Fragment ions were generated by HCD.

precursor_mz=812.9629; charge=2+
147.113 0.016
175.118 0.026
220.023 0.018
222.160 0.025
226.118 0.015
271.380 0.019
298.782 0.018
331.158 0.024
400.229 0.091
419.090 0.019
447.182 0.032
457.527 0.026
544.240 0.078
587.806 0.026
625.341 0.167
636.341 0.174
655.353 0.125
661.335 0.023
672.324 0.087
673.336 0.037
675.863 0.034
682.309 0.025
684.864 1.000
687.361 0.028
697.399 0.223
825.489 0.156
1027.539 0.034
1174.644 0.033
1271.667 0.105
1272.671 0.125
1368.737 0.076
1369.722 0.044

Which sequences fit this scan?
{"KKPPFSDKPSIPAGR": "99%"}

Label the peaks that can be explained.
684.86 [y13++]; 697.40 [y7]; 636.34 [y12++]; 825.49 [y8]; 1272.67 [y12 13C]; 1271.67 [y12]; 400.23 [y4]; 544.24 [internal PPFSD]; 1368.74 [y13]; 1027.54 [y10]; 675.86 [y13-H2O++]; 587.81 [y11++]; 175.12 [y1]; 331.16 [internal SDK]; 226.12 [internal PAG]